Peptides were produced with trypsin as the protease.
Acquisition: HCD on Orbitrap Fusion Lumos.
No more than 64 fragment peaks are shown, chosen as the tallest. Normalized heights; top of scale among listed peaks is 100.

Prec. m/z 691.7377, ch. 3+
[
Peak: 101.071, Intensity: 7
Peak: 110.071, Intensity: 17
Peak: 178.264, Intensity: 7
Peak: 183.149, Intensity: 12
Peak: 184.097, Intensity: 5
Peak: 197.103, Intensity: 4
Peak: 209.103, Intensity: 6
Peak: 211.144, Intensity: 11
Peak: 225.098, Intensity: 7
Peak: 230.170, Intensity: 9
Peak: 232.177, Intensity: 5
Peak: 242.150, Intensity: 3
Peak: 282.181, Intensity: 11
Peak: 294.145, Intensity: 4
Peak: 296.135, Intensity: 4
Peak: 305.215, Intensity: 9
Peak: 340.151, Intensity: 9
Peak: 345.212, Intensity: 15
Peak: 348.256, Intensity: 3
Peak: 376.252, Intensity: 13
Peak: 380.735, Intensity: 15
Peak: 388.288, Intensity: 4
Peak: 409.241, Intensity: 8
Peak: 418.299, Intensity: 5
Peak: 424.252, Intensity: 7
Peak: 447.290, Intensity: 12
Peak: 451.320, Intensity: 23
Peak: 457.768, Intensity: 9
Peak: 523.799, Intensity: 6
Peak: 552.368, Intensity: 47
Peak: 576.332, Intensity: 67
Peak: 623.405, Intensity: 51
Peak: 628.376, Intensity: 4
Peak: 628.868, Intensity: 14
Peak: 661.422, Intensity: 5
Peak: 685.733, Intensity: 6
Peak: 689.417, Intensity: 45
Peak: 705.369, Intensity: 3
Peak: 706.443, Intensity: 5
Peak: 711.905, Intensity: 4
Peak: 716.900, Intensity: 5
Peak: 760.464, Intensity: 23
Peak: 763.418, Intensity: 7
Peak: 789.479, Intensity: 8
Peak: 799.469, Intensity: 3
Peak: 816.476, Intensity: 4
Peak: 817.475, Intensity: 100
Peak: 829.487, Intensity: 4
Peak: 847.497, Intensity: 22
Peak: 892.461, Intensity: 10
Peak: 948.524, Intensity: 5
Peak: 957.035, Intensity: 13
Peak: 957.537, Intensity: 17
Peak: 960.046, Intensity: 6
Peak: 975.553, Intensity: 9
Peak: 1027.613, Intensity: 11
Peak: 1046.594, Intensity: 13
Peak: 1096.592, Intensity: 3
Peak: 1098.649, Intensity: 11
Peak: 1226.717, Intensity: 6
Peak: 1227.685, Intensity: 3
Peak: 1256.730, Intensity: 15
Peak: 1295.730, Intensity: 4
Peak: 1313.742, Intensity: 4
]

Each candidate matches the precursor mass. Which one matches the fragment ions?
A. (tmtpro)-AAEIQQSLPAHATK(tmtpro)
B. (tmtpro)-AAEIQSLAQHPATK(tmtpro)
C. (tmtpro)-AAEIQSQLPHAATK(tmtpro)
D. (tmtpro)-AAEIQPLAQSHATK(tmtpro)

It's D: (tmtpro)-AAEIQPLAQSHATK(tmtpro).

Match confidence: 99%
Identified fragments: 451.320 [y1], 552.368 [y2], 623.405 [y3], 760.464 [y4], 380.735 [y4^2], 847.497 [y5], 424.252 [y5^2], 975.553 [y6], 1046.594 [y7], 523.799 [y7^2], 1256.730 [y9], 628.868 [y9^2], 376.252 [b1], 447.290 [b2], 576.332 [b3], 689.417 [b4], 817.475 [b5], 1027.613 [b7], 1098.649 [b8], 1226.717 [b9], 1313.742 [b10], 829.487 [y5-H2O], 957.537 [y6-H2O], 799.469 [b5-H2O], 1295.730 [b10-H2O], 716.900 [b11-H2O^2], 348.256 [a1], 661.422 [a4], 789.479 [a5], 685.733 [prec-H2O^3], 183.149 [internal PL-CO], 197.103 [internal SH-CO], 209.103 [internal HA], 211.144 [internal PL], 225.098 [internal SH], 242.150 [internal IQ], 282.181 [internal PLA], 296.135 [internal SHA], 101.071 [imm(Q)], 110.071 [imm(H)], 305.215 [tag ion]